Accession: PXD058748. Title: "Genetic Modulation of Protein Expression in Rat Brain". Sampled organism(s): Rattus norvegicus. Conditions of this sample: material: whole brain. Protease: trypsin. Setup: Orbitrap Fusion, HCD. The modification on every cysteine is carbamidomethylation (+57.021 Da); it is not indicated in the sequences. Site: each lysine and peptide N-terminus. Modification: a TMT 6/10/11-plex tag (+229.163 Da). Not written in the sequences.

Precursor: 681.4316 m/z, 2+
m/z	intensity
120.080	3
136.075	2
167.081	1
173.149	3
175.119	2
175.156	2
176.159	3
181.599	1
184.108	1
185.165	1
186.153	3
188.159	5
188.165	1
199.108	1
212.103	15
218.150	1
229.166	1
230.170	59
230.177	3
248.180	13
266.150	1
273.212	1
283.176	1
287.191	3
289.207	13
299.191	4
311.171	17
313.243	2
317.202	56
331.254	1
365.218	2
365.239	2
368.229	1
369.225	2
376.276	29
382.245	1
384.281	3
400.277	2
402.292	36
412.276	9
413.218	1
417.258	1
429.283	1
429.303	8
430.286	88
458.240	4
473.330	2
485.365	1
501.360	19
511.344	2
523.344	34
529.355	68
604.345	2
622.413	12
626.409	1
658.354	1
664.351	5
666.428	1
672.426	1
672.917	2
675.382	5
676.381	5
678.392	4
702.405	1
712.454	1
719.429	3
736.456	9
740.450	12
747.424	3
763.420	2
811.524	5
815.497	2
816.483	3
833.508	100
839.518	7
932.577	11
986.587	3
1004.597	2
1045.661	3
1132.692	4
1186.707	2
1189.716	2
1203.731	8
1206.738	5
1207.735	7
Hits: {"SIVPNVFK": "99%"}
Modifications: only the fixed ones; Formula: C59[13C]8H110N12[15N]2O15; Precursor error: +0.2 ppm; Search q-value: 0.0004; Species: Rattus norvegicus; Order taken from the database: none
Ions assigned: 376.28 (y(1)), 523.34 (y(2)), 622.41 (y(3)), 736.46 (y(4)), 833.51 (y(5)), 417.26 (y(5)++), 932.58 (y(6)), 1045.66 (y(7)), 317.20 (b(1)), 430.29 (b(2)), 529.36 (b(3)), 626.41 (b(4)), 740.45 (b(5)), 839.52 (b(6)), 986.59 (b(7)), 719.43 (y(4)-NH3), 816.48 (y(5)-NH3), 412.28 (b(2)-H2O), 511.34 (b(3)-H2O), 289.21 (a(1)), 402.29 (a(2)), 501.36 (a(3)), 712.45 (a(5)), 811.52 (a(6)), 672.43 (precursor-H2O++), 672.92 (precursor-NH3++), 184.11 (PN-CO internal), 212.10 (PN internal), 311.17 (VPN internal), 458.24 (PNVF internal), 120.08 (imm. F), 230.17 (cleaved tag)